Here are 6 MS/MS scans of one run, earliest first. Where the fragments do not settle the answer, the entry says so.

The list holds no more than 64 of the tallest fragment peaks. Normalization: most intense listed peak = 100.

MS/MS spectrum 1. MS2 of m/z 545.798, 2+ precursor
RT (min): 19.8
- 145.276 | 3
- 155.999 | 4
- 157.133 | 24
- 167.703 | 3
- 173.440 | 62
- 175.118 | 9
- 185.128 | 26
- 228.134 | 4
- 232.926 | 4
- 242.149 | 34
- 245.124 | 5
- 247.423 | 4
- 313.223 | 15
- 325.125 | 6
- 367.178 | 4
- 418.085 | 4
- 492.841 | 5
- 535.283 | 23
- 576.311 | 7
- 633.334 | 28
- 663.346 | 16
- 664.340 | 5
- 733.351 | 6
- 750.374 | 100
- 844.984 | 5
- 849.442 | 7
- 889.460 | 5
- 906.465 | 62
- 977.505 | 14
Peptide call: LAGVSQSSVSR
Certainty: secure, 99%
Alternative assignments: none
Elemental formula: C44H79N15O17 | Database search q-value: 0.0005 | From protein: Transcriptional regulator, LacI family (CD630_06830, Q189M9) | Location: 20-30
Ions assigned: 750.374 (y7), 906.465 (y9), 242.149 (b3), 185.128 (b2), 157.133 (a2), 535.283 (y5), 663.346 (y6), 977.505 (y10), 175.118 (y1), 849.442 (y8), 733.351 (y7-NH3), 245.124 (y2-NH3), 367.178 (y7-NH3++), 228.134 (AGV internal)

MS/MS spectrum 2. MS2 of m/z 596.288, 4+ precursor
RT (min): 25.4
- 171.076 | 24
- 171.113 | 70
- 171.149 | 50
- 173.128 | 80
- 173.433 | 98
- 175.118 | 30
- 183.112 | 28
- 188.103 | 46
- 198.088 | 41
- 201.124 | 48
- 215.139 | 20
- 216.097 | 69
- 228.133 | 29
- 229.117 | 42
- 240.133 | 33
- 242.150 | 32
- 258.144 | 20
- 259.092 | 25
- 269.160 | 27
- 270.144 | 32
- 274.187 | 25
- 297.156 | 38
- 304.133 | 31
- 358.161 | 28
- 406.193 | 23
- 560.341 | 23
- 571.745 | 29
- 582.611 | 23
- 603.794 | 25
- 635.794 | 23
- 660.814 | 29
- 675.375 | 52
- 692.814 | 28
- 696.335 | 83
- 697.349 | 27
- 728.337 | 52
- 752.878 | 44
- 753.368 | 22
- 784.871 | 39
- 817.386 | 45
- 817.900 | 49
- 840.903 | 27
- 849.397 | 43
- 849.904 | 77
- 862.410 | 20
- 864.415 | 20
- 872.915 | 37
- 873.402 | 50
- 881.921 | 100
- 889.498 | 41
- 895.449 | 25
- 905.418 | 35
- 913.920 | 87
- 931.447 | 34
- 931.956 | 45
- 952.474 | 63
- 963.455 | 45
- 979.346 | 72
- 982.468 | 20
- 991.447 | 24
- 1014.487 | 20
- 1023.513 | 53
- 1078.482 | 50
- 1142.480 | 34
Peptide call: AGINTVEELANKSEDDM(ox)M(ox)KVR
Certainty: secure, 99%
Alternative assignments: none
Elemental formula: C96H164N28O38S2 | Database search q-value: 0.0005 | From protein: DNA-directed RNA polymerase subunit alpha (rpoA, Q18CI5) | Location: 269-289
Ions assigned: 881.921 (y15-CH4SO++), 913.920 (y15++), 696.335 (y12-CH4SO++), 849.904 (y14++ isotope), 728.337 (y12++), 1078.482 (y9-CH4SO), 931.956 (y16-CH4SO++ isotope), 963.455 (y16++), 752.878 (y13-CH4SO++), 849.397 (y14++), 784.871 (y13++), 905.418 (y15-NH3++), 1142.480 (y9), 931.447 (y16-CH4SO++), 242.150 (b3), 175.118 (y1), 660.814 (y11-CH4SO++), 571.745 (y9++), 358.161 (VEE internal), 692.814 (y11++), 603.794 (y10-CH4SO++), 274.187 (y2), 991.447 (y8-CH4SO), 406.193 (y6++), 635.794 (y10++), 862.410 (y7-CH4SO)

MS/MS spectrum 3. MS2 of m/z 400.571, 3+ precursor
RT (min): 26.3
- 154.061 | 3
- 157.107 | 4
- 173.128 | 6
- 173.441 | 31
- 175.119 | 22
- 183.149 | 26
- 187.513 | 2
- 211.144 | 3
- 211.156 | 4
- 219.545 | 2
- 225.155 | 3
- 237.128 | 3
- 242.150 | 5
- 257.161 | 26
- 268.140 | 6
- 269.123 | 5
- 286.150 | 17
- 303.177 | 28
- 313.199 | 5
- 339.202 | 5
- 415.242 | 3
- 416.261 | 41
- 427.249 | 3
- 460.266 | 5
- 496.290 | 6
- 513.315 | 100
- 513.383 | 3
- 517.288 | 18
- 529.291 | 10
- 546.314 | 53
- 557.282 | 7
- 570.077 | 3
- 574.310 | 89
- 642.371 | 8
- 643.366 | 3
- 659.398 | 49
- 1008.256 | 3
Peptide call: RVGFGGIPIQR
Certainty: secure, 99%
Alternative assignments: none
Elemental formula: C54H90N18O13 | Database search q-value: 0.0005 | From protein: Aldo/keto reductase putative ferredoxin (CD630_05610, Q189A3) | Location: 13-23
Ions assigned: 513.315 (y4), 574.310 (b6), 546.314 (a6), 416.261 (y3), 303.177 (y2), 257.161 (y4++), 183.149 (IP-CO internal), 175.119 (y1), 517.288 (b5), 286.150 (y2-NH3), 557.282 (b6-NH3), 496.290 (y4-NH3), 460.266 (b4), 339.202 (PIQ internal), 313.199 (b3), 242.150 (IQ internal), 157.107 (y1-H2O), 211.144 (IP internal)

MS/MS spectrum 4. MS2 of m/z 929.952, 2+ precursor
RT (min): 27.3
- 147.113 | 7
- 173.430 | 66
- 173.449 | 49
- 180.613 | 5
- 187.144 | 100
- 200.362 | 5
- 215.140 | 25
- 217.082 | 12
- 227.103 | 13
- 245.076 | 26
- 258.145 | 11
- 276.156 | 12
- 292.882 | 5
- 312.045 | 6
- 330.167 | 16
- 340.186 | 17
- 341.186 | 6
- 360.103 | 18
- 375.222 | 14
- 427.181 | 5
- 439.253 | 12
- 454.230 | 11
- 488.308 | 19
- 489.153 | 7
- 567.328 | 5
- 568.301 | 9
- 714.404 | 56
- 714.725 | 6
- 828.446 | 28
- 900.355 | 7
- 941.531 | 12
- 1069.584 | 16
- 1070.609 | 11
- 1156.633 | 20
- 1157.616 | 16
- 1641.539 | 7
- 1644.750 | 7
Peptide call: TIDEDESGALNPELVEK
Certainty: secure, 99%
Alternative assignments: none
Elemental formula: C78H127N19O33 | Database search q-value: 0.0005 | From protein: Low specificity L-threonine aldolase (ltaE, Q182T0) | Location: 104-120
Ions assigned: 187.144 (a2), 714.404 (y6), 828.446 (y7), 245.076 (DE internal), 215.140 (b2), 488.308 (y4), 360.103 (DED internal), 340.186 (PEL internal), 330.167 (b3), 1069.584 (y10), 375.222 (y3), 227.103 (PE internal), 217.082 (ES internal), 276.156 (y2), 439.253 (PELV internal), 941.531 (y8), 258.145 (y2-H2O), 454.230 (LNPE internal), 568.301 (PELVE internal), 147.113 (y1), 900.355 (b9-H2O), 1644.750 (y15)

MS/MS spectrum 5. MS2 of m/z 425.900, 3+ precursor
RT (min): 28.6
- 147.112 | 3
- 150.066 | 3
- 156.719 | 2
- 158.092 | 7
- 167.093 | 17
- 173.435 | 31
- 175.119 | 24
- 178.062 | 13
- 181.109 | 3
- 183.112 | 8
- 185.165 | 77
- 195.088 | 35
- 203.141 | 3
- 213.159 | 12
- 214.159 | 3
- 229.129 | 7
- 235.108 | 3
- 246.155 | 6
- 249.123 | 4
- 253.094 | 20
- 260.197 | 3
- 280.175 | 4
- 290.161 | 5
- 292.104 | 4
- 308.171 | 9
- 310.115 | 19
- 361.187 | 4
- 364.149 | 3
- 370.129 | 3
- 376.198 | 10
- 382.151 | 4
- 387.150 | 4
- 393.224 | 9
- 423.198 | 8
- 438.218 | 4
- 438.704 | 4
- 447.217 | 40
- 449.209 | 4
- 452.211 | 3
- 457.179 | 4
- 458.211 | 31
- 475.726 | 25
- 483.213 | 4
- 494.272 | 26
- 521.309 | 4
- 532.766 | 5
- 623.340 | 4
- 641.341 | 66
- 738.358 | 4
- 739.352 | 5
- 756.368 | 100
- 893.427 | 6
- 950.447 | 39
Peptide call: IVIGHDFTFAR
Certainty: secure, 99%
Alternative assignments: none
Elemental formula: C60H90N16O15 | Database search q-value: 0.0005 | From protein: Riboflavin biosynthesis protein (ribC, Q18BI2) | Location: 118-128
Ions assigned: 756.368 (y6), 185.165 (a2), 641.341 (y5), 447.217 (y7++), 950.447 (y8), 195.088 (GH internal), 494.272 (y4), 475.726 (y8++), 175.119 (y1), 253.094 (HD internal), 310.115 (GHD internal), 167.093 (GH-CO internal), 213.159 (b2), 376.198 (y3-NH3), 393.224 (y3), 308.171 (IGH internal), 423.198 (IGHD internal), 158.092 (y1-NH3), 229.129 (y2-NH3), 893.427 (y7), 246.155 (y2), 738.358 (y6-H2O), 249.123 (FT internal), 438.704 (y7-NH3++), 457.179 (GHDF internal), 364.149 (DFT internal)

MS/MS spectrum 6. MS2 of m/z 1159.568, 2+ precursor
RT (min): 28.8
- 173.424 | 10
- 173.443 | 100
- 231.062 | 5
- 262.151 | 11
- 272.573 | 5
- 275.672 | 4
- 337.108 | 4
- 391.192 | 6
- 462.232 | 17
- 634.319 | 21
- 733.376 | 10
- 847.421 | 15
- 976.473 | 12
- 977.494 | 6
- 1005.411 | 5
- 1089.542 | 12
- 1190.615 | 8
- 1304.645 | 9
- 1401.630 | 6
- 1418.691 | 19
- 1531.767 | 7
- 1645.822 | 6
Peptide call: LESTQNNLNNTLENVTAAESR
Certainty: uncertain, 50%
Alternative assignments: LESTQNNLNNTIENVTAAESR [uncertain, 50%]
I/L variants: identical fragment masses.
Ions assigned, taking the likeliest candidate: 634.319 (y6), 1418.691 (y13), 462.232 (y4), 847.421 (y8), 1089.542 (y10), 976.473 (y9), 262.151 (y2), 733.376 (y7), 1304.645 (y12), 1190.615 (y11), 1531.767 (y14), 391.192 (y3), 1645.822 (y15)

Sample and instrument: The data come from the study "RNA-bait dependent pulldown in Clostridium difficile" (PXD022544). The analysed material came from Clostridioides difficile 630. RNA-binding proteins of Clostridium difficile strain 630 were captured from cell lysate with biotinylated bait RNAs on streptavidin beads and identified by mass spectrometry. Proteolysis was carried out with trypsin. These are HCD spectra acquired on Orbitrap Fusion.